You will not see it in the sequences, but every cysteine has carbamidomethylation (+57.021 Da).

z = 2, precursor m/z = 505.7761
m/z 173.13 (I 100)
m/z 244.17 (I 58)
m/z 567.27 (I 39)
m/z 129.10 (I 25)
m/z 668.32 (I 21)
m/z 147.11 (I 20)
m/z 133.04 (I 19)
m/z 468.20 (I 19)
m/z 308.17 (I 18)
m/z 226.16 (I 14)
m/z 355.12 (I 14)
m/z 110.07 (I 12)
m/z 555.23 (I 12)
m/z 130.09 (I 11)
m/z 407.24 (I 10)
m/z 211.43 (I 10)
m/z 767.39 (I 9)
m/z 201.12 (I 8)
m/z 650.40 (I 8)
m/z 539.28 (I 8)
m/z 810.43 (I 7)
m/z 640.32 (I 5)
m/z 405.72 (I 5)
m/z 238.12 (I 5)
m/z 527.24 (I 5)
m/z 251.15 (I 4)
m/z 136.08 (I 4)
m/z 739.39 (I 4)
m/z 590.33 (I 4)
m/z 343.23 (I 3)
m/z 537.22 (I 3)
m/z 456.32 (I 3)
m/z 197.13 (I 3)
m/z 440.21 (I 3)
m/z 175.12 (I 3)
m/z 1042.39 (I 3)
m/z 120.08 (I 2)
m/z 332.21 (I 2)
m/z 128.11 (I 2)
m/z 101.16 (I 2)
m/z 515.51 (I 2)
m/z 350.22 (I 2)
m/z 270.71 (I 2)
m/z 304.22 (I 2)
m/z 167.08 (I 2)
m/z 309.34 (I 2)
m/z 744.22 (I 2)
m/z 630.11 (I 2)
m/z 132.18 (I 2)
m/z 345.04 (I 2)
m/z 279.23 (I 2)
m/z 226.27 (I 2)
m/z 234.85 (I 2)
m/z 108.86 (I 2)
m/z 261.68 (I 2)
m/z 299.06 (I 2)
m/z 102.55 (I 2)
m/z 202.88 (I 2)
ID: SLCGHLVPK
Conf.: 99%
Monoisotopic mass: 1009.5379 Da; Mass error: -0.2 ppm; Matched intensity: 78%; Bond coverage: 6 of 8; Organism: Homo sapiens; Residues whose order the peaks leave open: S1-L2, G4-H5
Fragment annotation: 147.11 [y1], 244.17 [y2], 343.23 [y3], 456.32 [y4], 650.40 [y6], 810.43 [y7], 405.72 [y7²⁺], 201.12 [b2], 555.23 [b5], 668.32 [b6], 767.39 [b7], 129.10 [y1-H2O], 130.09 [y1-NH3], 226.16 [y2-H2O], 537.22 [b5-H2O], 173.13 [a2], 527.24 [a5], 640.32 [a6], 739.39 [a7], 197.13 [internal VP], 251.15 [internal HL], 308.17 [internal GHL], 350.22 [internal HLV], 355.12 [internal CGH], 407.24 [internal GHLV], 468.20 [internal LCGH], 110.07 [H immonium], 133.04 [C(cam) immonium]

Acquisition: The sample under study is from Homo sapiens. The sample: material: brain microvessels; extract: tryptic peptides (FASP). Proteins were cut into peptides with trypsin. Instrument: Q Exactive HF, HCD.